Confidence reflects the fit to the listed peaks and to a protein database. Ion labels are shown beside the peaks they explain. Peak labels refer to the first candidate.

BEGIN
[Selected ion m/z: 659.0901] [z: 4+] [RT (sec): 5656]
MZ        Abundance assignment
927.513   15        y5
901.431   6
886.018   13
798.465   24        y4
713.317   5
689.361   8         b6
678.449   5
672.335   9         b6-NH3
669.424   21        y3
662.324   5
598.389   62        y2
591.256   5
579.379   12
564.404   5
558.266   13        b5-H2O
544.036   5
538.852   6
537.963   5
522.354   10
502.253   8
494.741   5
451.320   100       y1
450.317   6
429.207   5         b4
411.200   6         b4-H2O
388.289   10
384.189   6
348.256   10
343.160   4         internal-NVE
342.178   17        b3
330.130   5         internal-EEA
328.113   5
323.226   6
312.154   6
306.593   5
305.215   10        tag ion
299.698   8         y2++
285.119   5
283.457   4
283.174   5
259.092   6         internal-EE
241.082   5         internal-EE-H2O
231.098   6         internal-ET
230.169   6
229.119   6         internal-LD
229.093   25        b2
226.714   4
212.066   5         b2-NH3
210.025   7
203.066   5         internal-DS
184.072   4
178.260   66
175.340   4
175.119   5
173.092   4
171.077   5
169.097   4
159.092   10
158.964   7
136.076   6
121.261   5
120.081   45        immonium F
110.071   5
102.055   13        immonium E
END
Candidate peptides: {"NNLSFIETSALDSTNVEEAFK[TMTpro]": "90%"}
Chemical formula: C109[13C]7H182N26[15N]2O41
Monoisotopic mass: 2632.3193 Da
Share of listed intensity explained: 58%
Cleavages seen: 9 of 20
Protein: Ras-related protein Rab-11B (Rab11b, P46638)
Protein's organism: Mus musculus
Observed mass: 2632.331 Da

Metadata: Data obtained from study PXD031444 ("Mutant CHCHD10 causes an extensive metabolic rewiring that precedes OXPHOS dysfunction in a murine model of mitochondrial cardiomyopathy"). Species of origin: Mus musculus. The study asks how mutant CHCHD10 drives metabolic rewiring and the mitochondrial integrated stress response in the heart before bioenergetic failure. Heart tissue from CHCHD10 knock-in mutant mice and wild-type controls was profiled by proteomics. Experimental condition: material: heart. Digestion was done with trypsin. Instrument and fragmentation method: Orbitrap Fusion Lumos, HCD.